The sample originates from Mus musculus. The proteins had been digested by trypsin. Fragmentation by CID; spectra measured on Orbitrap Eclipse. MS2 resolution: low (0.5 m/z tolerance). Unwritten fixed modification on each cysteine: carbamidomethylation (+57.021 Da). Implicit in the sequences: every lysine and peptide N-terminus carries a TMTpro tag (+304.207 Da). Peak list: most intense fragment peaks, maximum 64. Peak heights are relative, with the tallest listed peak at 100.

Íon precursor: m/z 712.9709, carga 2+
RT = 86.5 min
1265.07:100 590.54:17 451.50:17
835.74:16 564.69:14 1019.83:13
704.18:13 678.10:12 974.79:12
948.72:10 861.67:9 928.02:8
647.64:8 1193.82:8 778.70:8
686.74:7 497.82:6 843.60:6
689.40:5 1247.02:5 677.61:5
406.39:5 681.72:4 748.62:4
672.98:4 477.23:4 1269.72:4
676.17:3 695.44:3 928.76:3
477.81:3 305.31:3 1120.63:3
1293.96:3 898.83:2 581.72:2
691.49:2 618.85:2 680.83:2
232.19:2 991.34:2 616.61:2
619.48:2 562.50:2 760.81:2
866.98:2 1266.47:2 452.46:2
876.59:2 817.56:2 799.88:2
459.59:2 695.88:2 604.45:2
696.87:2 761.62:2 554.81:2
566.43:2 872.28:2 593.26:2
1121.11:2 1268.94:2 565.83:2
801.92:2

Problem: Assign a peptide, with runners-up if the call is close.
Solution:
1. TALGTILK (99%)

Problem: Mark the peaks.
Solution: b1 at 406.39, y1 at 451.50, y1 isotope at 452.46, a3 at 562.50, y2 at 564.69, y2 isotope at 565.83, b3 at 590.54, a4 at 619.48, b4 at 647.64, y3 at 677.61, precursor-H2O++ at 704.18, b5 at 748.62, y4 at 778.70, y5 at 835.74, b6-H2O at 843.60, b6 at 861.67, y6 at 948.72, b7 at 974.79, y7 at 1019.83

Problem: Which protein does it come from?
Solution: Myoglobin (Mb, P04247), residues 71 to 78.